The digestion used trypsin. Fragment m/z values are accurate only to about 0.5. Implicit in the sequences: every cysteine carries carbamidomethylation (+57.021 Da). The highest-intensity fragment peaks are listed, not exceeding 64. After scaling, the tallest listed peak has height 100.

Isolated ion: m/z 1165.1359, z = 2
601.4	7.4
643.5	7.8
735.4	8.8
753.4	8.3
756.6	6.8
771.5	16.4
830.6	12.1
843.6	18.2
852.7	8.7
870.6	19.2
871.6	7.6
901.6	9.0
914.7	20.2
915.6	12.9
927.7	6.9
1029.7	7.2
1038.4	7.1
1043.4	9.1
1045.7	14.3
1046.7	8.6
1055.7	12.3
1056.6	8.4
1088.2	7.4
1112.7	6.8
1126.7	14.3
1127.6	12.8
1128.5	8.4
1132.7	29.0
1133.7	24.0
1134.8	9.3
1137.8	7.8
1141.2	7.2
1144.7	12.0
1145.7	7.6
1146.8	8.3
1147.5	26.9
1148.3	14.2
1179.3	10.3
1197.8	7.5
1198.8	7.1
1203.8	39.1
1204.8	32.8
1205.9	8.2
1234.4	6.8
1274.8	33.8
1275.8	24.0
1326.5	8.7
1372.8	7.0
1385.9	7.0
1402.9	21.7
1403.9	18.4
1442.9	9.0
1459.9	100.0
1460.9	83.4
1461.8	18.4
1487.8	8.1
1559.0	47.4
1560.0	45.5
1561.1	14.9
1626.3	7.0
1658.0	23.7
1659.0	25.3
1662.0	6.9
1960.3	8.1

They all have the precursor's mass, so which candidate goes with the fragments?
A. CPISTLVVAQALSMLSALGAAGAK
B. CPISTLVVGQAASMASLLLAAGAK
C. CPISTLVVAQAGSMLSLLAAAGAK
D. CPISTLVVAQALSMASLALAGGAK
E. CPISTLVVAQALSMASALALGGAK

B fits best.

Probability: 0.99
Labelled peaks: 643.5 [y7], 756.6 [y8], 843.6 [y9], 914.7 [y10], 1045.7 [y11], 1132.7 [y12], 1203.8 [y13], 1274.8 [y14], 1402.9 [y15], 1459.9 [y16], 1559.0 [y17], 1658.0 [y18], 771.5 [b7], 870.6 [b8], 927.7 [b9], 1055.7 [b10], 1126.7 [b11], 1197.8 [b12], 1385.9 [y15-NH3], 1442.9 [y16-NH3], 753.4 [b7-H2O], 852.7 [b8-H2O], 871.6 [b8 isotope], 915.6 [y10 isotope], 1046.7 [y11 isotope], 1056.6 [b10 isotope], 1127.6 [b11 isotope], 1133.7 [y12 isotope], 1198.8 [b12 isotope], 1204.8 [y13 isotope], 1275.8 [y14 isotope], 1403.9 [y15 isotope], 1460.9 [y16 isotope], 1560.0 [y17 isotope], 1659.0 [y18 isotope]